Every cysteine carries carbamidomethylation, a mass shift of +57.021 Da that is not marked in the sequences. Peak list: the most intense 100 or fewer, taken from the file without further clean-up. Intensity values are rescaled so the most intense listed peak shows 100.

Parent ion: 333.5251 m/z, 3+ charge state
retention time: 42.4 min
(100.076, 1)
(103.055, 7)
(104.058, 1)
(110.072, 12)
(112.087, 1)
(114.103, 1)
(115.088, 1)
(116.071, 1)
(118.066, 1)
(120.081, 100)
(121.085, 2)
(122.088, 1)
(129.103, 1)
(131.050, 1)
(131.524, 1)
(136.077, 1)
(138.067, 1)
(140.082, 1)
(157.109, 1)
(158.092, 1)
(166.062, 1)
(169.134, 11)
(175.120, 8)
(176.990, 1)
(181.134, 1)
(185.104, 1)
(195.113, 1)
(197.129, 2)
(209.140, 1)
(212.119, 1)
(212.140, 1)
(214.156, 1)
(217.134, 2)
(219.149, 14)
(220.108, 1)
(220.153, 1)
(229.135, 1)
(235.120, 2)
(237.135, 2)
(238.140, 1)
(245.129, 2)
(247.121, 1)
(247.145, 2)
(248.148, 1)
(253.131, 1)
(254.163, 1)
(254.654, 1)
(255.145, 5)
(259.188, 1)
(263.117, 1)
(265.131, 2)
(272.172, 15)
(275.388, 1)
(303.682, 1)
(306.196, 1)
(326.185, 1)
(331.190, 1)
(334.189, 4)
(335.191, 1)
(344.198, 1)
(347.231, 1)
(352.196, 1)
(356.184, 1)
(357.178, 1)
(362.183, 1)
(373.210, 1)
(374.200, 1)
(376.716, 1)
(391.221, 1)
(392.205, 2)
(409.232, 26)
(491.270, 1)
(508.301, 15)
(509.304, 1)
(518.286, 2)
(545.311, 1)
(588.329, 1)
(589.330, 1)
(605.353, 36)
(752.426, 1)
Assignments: 110.07 [immonium H]; 112.09 [immonium R-NH3]; 120.08 [immonium F]; 121.09 [immonium F 13C]; 122.09 [immonium F 13C2]; 157.11 [y1-H2O]; 158.09 [y1-NH3]; 169.13 [int. PV-CO]; 175.12 [y1]; 197.13 [int. PV]; 209.14 [int. VH-CO]; 217.13 [int. FP-CO]; 219.15 [a2]; 220.15 [a2 13C]; 229.14 [b2-H2O]; 235.12 [int. HP]; 237.14 [int. VH]; 238.14 [int. VH 13C]; 245.13 [int. FP]; 247.15 [b2]; 248.15 [b2 13C]; 254.16 [y2-H2O]; 254.65 [y4²⁺]; 255.15 [y2-NH3]; 272.17 [y2]; 334.19 [int. PVH]; 335.19 [int. PVH 13C]; 344.20 [int. VFP]; 376.72 [y6²⁺]; 391.22 [y3-H2O]; 392.21 [y3-NH3]; 409.23 [y3]; 491.27 [b4]; 508.30 [y4]; 509.30 [y4 13C]; 588.33 [y5-NH3]; 589.33 [y5-NH3 13C]; 605.35 [y5]; 752.43 [y6]
Peptide matches:
1. FVFPVHPR	99%
PTMs: none; Molecular formula: C50H71N13O9; Explained intensity: 92%; Bonds covered: 6 of 7; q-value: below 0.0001; Neutral mass: 997.553 Da

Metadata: Experimental condition: material: cell pellet. For digestion, trypsin was used. Note that the instrument was Q Exactive.